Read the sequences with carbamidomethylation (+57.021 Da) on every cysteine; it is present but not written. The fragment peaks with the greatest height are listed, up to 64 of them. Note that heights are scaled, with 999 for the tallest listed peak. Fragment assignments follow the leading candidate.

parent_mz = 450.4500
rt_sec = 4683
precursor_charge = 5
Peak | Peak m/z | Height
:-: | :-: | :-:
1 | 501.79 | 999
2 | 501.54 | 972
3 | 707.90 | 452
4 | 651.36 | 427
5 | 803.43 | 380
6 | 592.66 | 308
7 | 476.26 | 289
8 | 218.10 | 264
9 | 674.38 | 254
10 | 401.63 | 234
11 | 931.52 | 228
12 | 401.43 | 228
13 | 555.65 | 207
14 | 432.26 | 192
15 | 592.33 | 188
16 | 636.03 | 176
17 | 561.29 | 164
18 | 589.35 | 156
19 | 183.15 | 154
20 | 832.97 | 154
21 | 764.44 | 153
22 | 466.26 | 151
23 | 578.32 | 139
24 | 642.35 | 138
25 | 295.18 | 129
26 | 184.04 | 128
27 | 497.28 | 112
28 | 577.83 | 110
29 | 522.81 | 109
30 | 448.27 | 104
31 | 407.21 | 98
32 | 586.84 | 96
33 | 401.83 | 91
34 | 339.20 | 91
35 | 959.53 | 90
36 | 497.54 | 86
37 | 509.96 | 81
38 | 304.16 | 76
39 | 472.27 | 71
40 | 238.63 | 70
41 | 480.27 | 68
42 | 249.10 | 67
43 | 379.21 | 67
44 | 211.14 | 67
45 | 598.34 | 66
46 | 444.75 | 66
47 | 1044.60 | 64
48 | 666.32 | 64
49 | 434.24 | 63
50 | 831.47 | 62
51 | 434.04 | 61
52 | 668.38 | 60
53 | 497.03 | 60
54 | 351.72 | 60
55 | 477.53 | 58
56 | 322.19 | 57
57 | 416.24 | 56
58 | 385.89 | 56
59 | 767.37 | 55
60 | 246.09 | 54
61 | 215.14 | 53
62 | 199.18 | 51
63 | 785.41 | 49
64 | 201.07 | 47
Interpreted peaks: internal-PL-CO (183.15); internal-PL (211.14); a2 (218.10); b2 (246.09); y2 (304.16); internal-PLQ (339.20); internal-LQH (379.21); y16^5 (401.43); y16^5 M+1 (401.63); y16^5 M+2 (401.83); y3 (432.26); y7++ (466.26); y11+++ (472.27); internal-PLQH (476.26); y12+++ (509.96); y8++ (522.81); y13+++ (555.65); y4 (561.29); y9-H2O++ (577.83); y9-NH3++ (578.32); y9++ (586.84); internal-PLQHL (589.35); y14+++ (598.34); y15+++ (636.03); y10-H2O++ (642.35); y10++ (651.36); y16+++ (668.38); y5 (674.38); y11++ (707.90); y12++ (764.44); y6-H2O (785.41); y6 (803.43); y13++ (832.97); y7 (931.52); y8 (1044.60)
Putative peptide: NMPLQHLLEQIKELEKER (prob. 99%)
PTMs: none
Chemical formula: C98H166N28O30S
Calculated mass: 2247.2045 Da
Share of listed intensity explained: 57%
Bonds covered: 15 of 17
Precursor neutral mass: 2247.214 Da

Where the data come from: Species: Homo sapiens. Protease used: trypsin. Ion dissociation was performed by HCD.